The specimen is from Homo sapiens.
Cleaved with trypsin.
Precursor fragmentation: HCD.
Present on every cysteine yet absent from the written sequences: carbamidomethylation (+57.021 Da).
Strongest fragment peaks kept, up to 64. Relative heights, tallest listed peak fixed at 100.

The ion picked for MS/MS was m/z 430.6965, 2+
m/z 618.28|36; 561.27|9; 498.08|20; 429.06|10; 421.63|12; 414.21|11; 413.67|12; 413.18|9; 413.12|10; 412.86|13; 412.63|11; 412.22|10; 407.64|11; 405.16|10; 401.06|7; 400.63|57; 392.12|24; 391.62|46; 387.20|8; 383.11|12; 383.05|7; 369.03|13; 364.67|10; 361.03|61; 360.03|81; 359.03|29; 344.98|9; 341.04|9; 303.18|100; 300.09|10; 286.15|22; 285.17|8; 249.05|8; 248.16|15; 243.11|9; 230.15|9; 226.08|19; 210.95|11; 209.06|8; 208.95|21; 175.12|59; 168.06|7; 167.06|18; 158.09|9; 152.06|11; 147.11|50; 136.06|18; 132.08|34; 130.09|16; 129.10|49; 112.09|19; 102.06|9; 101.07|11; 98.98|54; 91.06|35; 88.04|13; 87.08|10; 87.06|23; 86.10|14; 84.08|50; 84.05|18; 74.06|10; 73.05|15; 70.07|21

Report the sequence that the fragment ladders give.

With m/z 430.6965 and charge 2+, the precursor has a neutral mass of 859.378 Da.

y fragments, read from the C-terminus, starting with one water and one proton (19.018):
y1 175.12: +156.10 = R
y2 303.18: +128.06 = Q
y4 561.27: +258.09 = tentatively E + E
y5 618.28: +57.01 = G
Step from the last y ion to MH+: 242.11 = a gap that could be N + Q

From these steps alone: [242.11 Da]G[258.09 Da]QR.

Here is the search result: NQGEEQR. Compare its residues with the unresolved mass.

- NQ: calculated 242.102, observed 242.11
- EE: calculated 258.085, observed 258.09
The peptide's calculated mass is 859.378 Da.

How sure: 0.95
Peak labels: 175.12 = y1 | 303.18 = y2 | 561.27 = y4 | 618.28 = y5 | 243.11 = b2 | 158.09 = y1-NH3 | 285.17 = y2-H2O | 286.15 = y2-NH3 | 414.21 = y3-H2O | 364.67 = y6-H2O²⁺ | 226.08 = b2-NH3 | 87.06 = a1 | 84.05 = imm(E-H2O) | 101.07 = imm(Q) | 102.06 = imm(E) | 112.09 = imm(R-NH3)